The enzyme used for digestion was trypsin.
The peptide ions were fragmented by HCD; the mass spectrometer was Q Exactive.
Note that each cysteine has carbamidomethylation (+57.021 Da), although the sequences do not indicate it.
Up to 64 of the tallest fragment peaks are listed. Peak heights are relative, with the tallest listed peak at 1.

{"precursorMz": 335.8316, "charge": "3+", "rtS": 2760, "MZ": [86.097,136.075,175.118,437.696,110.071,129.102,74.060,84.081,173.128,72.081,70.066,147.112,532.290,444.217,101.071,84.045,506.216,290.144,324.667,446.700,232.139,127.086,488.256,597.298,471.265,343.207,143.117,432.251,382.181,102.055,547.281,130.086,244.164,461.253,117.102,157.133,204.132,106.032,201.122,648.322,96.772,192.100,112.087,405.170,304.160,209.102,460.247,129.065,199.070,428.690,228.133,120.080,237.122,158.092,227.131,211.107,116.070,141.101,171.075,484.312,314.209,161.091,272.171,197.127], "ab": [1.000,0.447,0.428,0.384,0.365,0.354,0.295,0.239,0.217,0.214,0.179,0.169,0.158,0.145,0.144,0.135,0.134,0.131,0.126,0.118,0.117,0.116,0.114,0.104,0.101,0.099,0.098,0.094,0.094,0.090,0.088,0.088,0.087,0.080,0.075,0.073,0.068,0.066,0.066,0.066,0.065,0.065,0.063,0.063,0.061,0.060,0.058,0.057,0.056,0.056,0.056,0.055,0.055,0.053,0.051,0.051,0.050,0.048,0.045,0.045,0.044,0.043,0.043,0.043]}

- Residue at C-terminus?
  Arginine, symbol R.

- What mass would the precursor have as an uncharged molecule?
  It is 1004.473 Da, since (m/z − 1.00728) × 3 gives that value.

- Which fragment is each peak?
  74.06: T immonium | 84.05: E-18 immonium | 84.08: K-17 immonium | 86.10: L/I immonium | 102.06: E immonium | 112.09: R-17 immonium | 158.09: y1-17 | 175.12: y1 | 304.16: y2 | 324.67: y5^2+ | 382.18: y6^2+ | 432.25: y3 | 437.70: y7-18^2+ | 446.70: y7^2+ | 547.28: y4 | 648.32: y5

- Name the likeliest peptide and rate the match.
  IEDTDKER [99%]

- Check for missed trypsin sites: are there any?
  1; cleavage was missed after K6.